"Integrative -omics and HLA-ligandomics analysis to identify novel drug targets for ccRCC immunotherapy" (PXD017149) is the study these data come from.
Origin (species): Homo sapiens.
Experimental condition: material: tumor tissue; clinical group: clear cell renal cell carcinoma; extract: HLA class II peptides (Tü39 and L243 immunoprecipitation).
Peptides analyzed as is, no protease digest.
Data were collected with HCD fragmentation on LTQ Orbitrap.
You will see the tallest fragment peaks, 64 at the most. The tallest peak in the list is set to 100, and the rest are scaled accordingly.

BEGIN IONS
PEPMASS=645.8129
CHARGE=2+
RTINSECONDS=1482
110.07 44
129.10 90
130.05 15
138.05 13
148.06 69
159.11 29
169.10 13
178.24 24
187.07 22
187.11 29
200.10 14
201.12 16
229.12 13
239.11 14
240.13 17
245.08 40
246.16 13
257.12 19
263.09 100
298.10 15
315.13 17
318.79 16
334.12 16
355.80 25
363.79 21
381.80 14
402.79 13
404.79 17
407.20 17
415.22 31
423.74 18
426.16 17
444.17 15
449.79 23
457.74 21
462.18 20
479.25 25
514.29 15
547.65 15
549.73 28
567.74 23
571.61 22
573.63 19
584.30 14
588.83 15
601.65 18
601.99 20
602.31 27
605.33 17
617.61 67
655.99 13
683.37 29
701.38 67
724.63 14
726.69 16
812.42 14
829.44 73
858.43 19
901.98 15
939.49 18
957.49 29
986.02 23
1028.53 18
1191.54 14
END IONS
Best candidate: VSEKGTVQQADE (high)
Calculated mass: 1289.6099 Da; Precursor mass error: +1.0 ppm; Intensity explained: 50%; Bonds covered: 8 of 11; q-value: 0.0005; Taxon: Homo sapiens; Neutral mass: 1289.611 Da; Residues whose order the peaks leave open: E3-T6
Fragment matches:
y1-H2O	130.05
y1	148.06
a2	159.11
b2-H2O	169.10
int AD	187.07
b2	187.11
int QA	200.10
int TV	201.12
y2-H2O	245.08
int QQ	257.12
y2	263.09
int QAD	315.13
y3	334.12
b8++	415.22
y4-H2O	444.17
y4	462.18
b9++	479.25
b6-H2O	584.30
b6	602.31
b7-H2O	683.37
b7	701.38
b8-NH3	812.42
b8	829.44
b9-H2O	939.49
b9	957.49
b10	1028.53
y11	1191.54